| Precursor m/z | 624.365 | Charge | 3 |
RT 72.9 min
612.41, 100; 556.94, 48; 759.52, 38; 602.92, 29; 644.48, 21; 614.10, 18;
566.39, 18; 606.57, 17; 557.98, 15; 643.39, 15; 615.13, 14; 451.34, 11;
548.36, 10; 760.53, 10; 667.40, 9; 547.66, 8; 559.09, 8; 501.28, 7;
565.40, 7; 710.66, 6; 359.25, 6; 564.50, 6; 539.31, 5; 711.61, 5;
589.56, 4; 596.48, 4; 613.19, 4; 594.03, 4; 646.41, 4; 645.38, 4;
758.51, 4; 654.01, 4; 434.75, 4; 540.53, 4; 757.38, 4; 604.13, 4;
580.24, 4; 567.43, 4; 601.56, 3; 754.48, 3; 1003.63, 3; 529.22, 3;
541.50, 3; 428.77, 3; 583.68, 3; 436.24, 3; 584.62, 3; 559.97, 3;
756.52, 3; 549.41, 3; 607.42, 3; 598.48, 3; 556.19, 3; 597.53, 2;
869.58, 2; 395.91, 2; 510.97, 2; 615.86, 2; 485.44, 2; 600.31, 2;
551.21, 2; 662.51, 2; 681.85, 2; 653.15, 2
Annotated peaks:
- 451.34: y1+
- 566.39: y2+
- 667.40: y3+
- 754.48: y4+
- 556.94: y7++
- 646.41: b3+
- 759.52: b4+
- 1003.63: b6+
- 602.92: b8++
- 644.48: b9-H2O++
- 548.36: y2-H2O+ or y7-NH3++
- 567.43: y2+ M+1
- 760.53: b4+ M+1
Possible identities: {"[TMTpro]-IVEIPFNSTN[Deamidated]K[TMTpro]": "probable"}
PTMs: a TMTpro tag on the N-terminus, deamidation on N10 and a TMTpro tag on K11
Elemental formula: C73[13C]14H141N15[15N]4O25
Bond coverage: 7 of 10
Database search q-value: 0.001
Source protein: Sodium/potassium-transporting ATPase subunit alpha-1 (ATP1A1, P05023)
Residues: 477-487
Observed mass: 1870.073 Da
Order taken from the database: I1-E3, P5-F6

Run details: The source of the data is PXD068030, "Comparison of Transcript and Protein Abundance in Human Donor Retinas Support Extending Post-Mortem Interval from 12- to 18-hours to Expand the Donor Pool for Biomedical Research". Sample from Homo sapiens. Sample conditions: material: retina (macular punch inferior to fovea); mixed in multiplex: post-mortem interval 12 h and 18 h, 7 donors; fraction: high pH fraction 30% acetonitrile. Digestion: trypsin. For these measurements the instrument was Orbitrap Eclipse and fragmentation was done by CID. Fragments were measured at unit resolution, so match them within 0.5 m/z.